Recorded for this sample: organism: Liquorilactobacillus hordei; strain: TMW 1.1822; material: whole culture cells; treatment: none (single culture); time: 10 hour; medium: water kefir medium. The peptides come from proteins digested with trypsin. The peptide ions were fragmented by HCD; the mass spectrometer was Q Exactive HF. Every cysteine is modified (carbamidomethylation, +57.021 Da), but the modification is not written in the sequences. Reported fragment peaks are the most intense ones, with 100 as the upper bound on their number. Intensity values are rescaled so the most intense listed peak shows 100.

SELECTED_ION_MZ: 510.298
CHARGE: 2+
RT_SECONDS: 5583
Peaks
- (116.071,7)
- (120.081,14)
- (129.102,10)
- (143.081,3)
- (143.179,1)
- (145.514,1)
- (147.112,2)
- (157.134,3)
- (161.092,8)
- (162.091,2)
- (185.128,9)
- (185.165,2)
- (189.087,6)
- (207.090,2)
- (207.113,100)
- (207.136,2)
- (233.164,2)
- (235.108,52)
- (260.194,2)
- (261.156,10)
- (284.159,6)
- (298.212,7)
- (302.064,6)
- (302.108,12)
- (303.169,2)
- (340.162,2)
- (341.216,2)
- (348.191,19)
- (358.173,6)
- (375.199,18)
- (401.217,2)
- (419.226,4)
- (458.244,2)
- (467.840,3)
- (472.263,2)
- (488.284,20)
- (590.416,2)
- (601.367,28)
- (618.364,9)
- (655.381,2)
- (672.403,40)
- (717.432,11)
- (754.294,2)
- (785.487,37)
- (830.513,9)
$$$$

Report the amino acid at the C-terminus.
The residue is lysine (K).

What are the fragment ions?
* 120.081 = Imm-F
* 129.102 = y1-H2O
* 147.112 = y1
* 157.134 = int LA-CO
* 185.128 = int LA
* 207.113 = a2
* 235.108 = b2
* 261.156 = y2
* 298.212 = int LAL
* 341.216 = int LLN
* 348.191 = b3
* 358.173 = y3-NH3
* 375.199 = y3
* 401.217 = b4-H2O
* 419.226 = b4
* 488.284 = y4
* 601.367 = y5
* 655.381 = y6-NH3
* 672.403 = y6
* 785.487 = y7

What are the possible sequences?
SFLALLNNK
Posterior probability: 0.99
Also possible: none

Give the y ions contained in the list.
y1, y2, y3, y4, y5, y6 and y7.

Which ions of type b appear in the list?
b2, b3 and b4.